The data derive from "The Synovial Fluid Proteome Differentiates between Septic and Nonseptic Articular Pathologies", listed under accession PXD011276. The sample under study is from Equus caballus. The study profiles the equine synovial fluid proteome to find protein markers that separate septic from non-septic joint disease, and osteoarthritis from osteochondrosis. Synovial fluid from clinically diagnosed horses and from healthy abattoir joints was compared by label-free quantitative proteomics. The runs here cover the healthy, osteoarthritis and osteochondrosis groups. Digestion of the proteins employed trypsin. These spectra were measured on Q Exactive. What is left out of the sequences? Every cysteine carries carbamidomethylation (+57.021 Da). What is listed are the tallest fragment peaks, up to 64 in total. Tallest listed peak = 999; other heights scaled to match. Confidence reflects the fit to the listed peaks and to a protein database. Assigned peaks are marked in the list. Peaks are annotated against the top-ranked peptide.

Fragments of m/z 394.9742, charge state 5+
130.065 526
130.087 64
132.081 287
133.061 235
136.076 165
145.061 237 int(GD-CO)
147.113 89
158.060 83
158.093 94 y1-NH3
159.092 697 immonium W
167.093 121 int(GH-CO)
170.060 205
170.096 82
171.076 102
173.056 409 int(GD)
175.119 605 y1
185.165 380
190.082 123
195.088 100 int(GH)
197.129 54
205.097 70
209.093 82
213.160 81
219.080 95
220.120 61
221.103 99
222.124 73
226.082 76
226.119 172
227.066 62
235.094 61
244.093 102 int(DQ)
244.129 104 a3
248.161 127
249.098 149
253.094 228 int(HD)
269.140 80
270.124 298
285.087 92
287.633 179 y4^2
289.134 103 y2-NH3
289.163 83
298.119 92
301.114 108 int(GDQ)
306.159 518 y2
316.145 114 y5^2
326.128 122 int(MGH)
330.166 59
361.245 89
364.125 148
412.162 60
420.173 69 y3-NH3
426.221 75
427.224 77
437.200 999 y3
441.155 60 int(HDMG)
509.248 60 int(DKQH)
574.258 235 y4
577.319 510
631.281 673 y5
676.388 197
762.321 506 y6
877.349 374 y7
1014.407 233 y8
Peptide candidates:
1. VGDQWDKQHDMGHMMR: 99%
Mods: none
Formula: C81H123N27O25S3
Theoretical neutral mass: 1969.8346 Da
Precursor mass error: +0.0 ppm
Species: Equus caballus
Precursor neutral mass: 1969.835 Da